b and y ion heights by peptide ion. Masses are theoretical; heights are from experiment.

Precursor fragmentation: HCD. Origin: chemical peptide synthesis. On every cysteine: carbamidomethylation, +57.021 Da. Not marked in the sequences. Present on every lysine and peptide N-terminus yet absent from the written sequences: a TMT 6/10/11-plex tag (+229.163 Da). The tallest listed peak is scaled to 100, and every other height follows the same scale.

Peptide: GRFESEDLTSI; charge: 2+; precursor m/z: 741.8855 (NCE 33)
132.102 4 y1
219.134 15 y2
320.182 3 y3
403.722 1 b5²⁺
443.293 1 b2
468.243 7 b6²⁺
525.756 100 b7²⁺
582.298 22 b8²⁺
632.822 34 b9²⁺
676.338 23 b10²⁺
719.404 4 b4
935.478 2 b6
1050.505 12 b7
1163.589 6 b8
1264.637 4 b9

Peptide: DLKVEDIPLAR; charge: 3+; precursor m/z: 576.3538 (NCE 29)
175.119 12 y1
345.197 6 b1
408.273 3 b3²⁺
456.293 5 y4
457.807 4 b4²⁺
522.329 5 b5²⁺
569.377 39 y5
579.842 100 b6²⁺
635.390 3 y9²⁺
636.384 28 b7²⁺
684.404 3 y6
684.911 3 b8²⁺
691.932 12 y10²⁺
741.453 16 b9²⁺
776.971 15 b10²⁺
813.446 2 y7

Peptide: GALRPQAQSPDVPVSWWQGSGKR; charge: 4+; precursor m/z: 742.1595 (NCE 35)
175.119 20 y1
569.830 10 b9²⁺
627.414 10 b4
660.854 10 y9²⁺
675.870 100 b11²⁺
725.404 50 b12²⁺
733.452 20 y5
758.915 50 y11²⁺
808.449 40 y12²⁺
823.465 20 b14²⁺
861.510 10 y6
866.981 20 b15²⁺
914.489 30 y14²⁺
931.173 10 b22³⁺
1047.590 10 y7

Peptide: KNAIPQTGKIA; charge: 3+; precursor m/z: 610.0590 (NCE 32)
294.218 2 b1²⁺
351.239 6 b2²⁺
386.758 77 b3²⁺
443.300 100 b4²⁺
472.292 22 y7²⁺
491.826 1 b5²⁺
528.834 1 y8²⁺
555.855 7 b6²⁺
560.397 2 y3
587.428 1 b1
606.379 3 b7²⁺
617.418 9 y4
701.471 2 b2
718.466 16 y5
772.508 9 b3
846.525 4 y6
885.592 14 b4
943.577 41 y7
1056.661 1 y8